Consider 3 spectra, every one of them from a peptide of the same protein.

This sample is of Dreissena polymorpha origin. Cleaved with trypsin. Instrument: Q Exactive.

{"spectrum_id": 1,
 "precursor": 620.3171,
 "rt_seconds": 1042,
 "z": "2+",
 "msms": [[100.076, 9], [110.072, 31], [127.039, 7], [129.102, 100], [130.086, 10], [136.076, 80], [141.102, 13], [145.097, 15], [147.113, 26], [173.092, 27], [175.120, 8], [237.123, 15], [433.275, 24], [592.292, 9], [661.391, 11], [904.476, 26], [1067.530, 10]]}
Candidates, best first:
1. ATYDQEVSAKK, probability 0.99
Interpreted peaks: 129.102: y1-H2O, 130.086: y1-NH3, 136.076: imm. Y, 145.097: a2, 147.113: y1, 173.092: b2, 433.275: y4, 661.391: y6, 904.476: y8, 1067.530: y9

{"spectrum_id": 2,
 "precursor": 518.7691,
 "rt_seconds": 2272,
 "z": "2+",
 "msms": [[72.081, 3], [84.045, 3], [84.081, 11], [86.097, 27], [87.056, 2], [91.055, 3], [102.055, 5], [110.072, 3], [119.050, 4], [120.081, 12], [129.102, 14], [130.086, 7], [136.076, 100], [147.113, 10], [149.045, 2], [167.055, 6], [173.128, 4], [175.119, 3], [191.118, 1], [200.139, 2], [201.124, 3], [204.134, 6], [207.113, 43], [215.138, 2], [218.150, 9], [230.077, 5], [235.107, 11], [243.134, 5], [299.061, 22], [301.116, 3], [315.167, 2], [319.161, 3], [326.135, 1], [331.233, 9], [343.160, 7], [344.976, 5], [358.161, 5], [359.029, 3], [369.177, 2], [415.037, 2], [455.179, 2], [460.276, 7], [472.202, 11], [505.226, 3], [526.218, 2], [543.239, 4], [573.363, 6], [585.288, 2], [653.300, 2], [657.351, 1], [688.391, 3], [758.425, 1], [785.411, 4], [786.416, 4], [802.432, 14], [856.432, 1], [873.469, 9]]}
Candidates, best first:
1. YANDIEIAK, probability 0.99
Interpreted peaks: 84.045: imm. E-H2O, 84.081: imm. K-NH3, 86.097: imm. L/I, 87.056: imm. N, 102.055: imm. E, 129.102: y1-H2O, 130.086: y1-NH3, 136.076: imm. Y, 147.113: y1, 200.139: y2-H2O, 201.124: y2-NH3, 207.113: a2, 215.138: IE-CO internal, 218.150: y2, 230.077: ND internal, 235.107: b2, 243.134: IE internal, 301.116: AND internal, 331.233: y3, 343.160: NDI internal, 358.161: DIE internal, 460.276: y4, 472.202: NDIE internal, 573.363: y5, 688.391: y6, 802.432: y7, 856.432: y8-NH3, 873.469: y8

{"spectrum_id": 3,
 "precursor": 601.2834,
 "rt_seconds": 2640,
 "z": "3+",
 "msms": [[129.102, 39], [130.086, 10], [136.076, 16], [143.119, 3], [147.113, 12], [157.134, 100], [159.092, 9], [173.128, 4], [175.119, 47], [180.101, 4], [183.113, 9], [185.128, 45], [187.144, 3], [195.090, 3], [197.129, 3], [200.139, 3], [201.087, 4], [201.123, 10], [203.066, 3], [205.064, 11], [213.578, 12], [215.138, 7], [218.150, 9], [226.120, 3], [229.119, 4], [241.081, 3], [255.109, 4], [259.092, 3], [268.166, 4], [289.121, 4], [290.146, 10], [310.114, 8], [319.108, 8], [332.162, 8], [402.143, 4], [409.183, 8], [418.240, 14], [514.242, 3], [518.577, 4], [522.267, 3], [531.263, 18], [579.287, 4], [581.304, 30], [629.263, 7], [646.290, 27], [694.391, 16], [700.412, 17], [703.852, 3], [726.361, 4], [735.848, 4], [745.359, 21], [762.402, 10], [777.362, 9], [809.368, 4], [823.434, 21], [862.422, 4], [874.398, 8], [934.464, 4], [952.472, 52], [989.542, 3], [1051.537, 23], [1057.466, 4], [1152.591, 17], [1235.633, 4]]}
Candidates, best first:
1. AIM[+15.9949]GNM[+15.9949]TVEEIYKDR, probability 0.90
Interpreted peaks: 136.076: imm. Y, 157.134: a2, 173.128: TV-CO internal, 175.119: y1, 183.113: TV-H2O internal, 185.128: b2, 201.123: TV internal, 205.064: M[+15.9949]G internal, 229.119: VE internal, 241.081: EE-H2O internal, 259.092: EE internal, 268.166: b3-CH4SO, 290.146: y2, 319.108: M[+15.9949]GN internal, 332.162: b3, 418.240: y3, 581.304: y4, 694.391: y5, 703.852: y12-CH4SO 2+, 735.848: y12 2+, 777.362: y13-CH4SO 2+, 809.368: y13 2+, 823.434: y6, 934.464: y7-H2O, 952.472: y7, 1051.537: y8, 1152.591: y9, 1235.633: y10-CH4SO

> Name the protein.
Band 7 domain-containing protein (DPMN_150656, A0A9D4FI36).

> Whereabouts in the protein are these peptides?
AIMGNMTVEEIYKDR (111-125), YANDIEIAK (204-212), ATYDQEVSAKK (222-232).

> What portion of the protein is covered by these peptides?
Coverage = 35/428 residues = 8%.